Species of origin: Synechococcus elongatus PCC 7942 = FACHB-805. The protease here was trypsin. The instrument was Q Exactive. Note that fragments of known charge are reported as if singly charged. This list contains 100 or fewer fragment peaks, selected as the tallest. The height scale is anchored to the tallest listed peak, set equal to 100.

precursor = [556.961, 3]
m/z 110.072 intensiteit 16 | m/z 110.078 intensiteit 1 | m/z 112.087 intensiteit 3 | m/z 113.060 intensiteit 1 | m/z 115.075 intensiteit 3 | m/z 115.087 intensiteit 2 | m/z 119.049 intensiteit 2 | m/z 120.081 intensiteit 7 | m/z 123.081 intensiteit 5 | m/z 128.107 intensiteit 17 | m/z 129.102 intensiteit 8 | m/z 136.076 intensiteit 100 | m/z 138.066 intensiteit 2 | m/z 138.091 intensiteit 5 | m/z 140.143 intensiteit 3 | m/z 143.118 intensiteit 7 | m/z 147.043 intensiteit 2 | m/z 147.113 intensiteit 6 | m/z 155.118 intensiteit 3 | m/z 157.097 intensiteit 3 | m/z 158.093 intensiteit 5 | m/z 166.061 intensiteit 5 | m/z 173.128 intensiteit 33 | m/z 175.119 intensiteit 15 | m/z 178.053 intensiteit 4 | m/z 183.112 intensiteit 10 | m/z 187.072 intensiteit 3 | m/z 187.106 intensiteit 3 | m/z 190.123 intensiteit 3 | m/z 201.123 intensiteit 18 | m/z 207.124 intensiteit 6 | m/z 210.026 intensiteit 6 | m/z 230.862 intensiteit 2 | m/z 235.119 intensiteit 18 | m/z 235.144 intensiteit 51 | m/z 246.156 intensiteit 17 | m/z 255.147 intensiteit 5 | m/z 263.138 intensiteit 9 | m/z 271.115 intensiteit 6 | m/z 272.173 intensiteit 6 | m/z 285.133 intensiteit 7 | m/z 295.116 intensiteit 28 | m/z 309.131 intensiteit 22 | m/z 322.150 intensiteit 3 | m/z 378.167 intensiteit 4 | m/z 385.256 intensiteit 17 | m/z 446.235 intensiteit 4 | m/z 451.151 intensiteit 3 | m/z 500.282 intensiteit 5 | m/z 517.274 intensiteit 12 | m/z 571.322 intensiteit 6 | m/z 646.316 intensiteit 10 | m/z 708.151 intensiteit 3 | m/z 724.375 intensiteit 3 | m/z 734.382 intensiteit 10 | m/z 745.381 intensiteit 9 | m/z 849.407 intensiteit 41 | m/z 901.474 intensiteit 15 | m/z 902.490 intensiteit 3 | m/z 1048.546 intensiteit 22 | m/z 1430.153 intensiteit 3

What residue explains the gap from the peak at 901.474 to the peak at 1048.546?
Here the gap is 147.072, a match for phenylalanine (F) with its residue mass of 147.068.

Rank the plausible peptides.
VTVSPHFGVVEAAEAR
Match confidence: confident, 99%

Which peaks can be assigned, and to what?
110.072 immonium H | 112.087 immonium R-NH3 | 120.081 immonium F | 158.093 y1-NH3 | 173.128 a2 | 175.119 y1 | 183.112 b2-H2O | 201.123 b2 | 246.156 y2 | 322.150 SPH internal | 446.235 y4 | 517.274 y5 | 646.316 y6 | 745.381 y7 | 901.474 y9 | 1048.546 y10

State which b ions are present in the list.
b2.

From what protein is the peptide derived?
Modulator of DNA gyrase (Synpcc7942_1289, Q31NQ0), residues 339 to 354 (shared; other genes: 1).